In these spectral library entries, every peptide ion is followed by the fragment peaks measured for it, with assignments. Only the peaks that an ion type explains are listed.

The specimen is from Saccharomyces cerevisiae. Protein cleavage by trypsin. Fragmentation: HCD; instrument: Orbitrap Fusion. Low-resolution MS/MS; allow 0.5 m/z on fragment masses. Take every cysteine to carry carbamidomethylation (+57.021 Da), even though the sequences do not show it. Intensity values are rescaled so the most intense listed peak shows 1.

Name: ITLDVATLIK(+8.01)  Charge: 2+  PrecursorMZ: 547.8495
<pre>
155.10 0.116 <y1>
187.09 0.970 <a2>
197.06 0.264 <b2-H2O>
215.10 0.777 <b2>
268.11 0.104 <y2>
310.17 0.127 <b3-H2O>
328.13 0.041 <b3>
381.29 0.088 <y3>
425.23 0.027 <b4-H2O>
443.25 0.052 <b4>
482.31 0.257 <y4>
483.29 0.066 <y4 M+1>
553.39 0.213 <y5>
554.39 0.053 <y5 M+1>
595.25 0.082 <b6-H2O>
613.26 0.098 <b6>
614.21 0.039 <b6 M+1>
652.42 0.383 <y6>
653.39 0.123 <y6 M+1>
696.30 0.041 <b7-H2O>
767.48 0.572 <y7>
768.43 0.284 <y7 M+1>
880.55 1.000 <y8>
881.55 0.513 <y8 M+1>
981.59 0.576 <y9>
982.59 0.340 <y9 M+1>
</pre>
Estimated confidence: 99%

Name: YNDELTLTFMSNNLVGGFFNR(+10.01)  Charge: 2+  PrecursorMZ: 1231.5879
<pre>
120.10 0.078 <Imm-F>
185.09 0.190 <y1>
278.07 0.206 <b2>
299.16 0.190 <y2>
393.10 0.262 <b3>
394.08 0.090 <b3 M+1>
446.17 0.282 <y3>
494.18 0.129 <a4>
505.18 0.118 <b4-NH3>
522.15 0.304 <b4>
523.22 0.081 <b4 M+1>
593.33 0.157 <y4>
594.21 0.066 <y4 M+1>
607.26 0.102 <a5>
635.17 0.083 <b5>
650.33 0.228 <y5>
651.42 0.089 <y5 M+1>
689.26 0.068 <y6-H2O>
707.30 1.000 <y6>
708.21 0.369 <y6 M+1>
718.22 0.202 <b6-H2O>
736.25 0.129 <b6>
806.41 0.422 <y7>
821.35 0.059 <a7>
831.32 0.116 <b7-H2O>
849.37 0.063 <b7>
919.52 0.154 <y8>
932.34 0.069 <b8-H2O>
1033.56 0.176 <y9>
1034.48 0.089 <y9 M+1>
1080.34 0.065 <b9-NH3>
1147.61 0.104 <y10>
1148.63 0.074 <y10 M+1>
1234.51 0.117 <y11>
1235.51 0.102 <y11 M+1>
</pre>
Estimated confidence: 99%

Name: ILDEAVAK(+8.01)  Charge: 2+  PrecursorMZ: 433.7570
<pre>
137.11 0.123 <y1-H2O>
155.05 0.101 <y1>
199.12 0.978 <a2>
208.11 0.057 <y2-H2O>
226.18 0.369 <y2>
227.16 0.201 <b2>
325.24 0.181 <y3>
342.23 0.048 <b3>
396.27 0.152 <y4>
397.25 0.049 <y4 M+1>
507.27 0.031 <y5-H2O>
525.27 0.192 <y5>
526.25 0.054 <y5 M+1>
640.33 1.000 <y6>
753.38 0.617 <y7>
754.40 0.341 <y7 M+1>
</pre>
Estimated confidence: 99%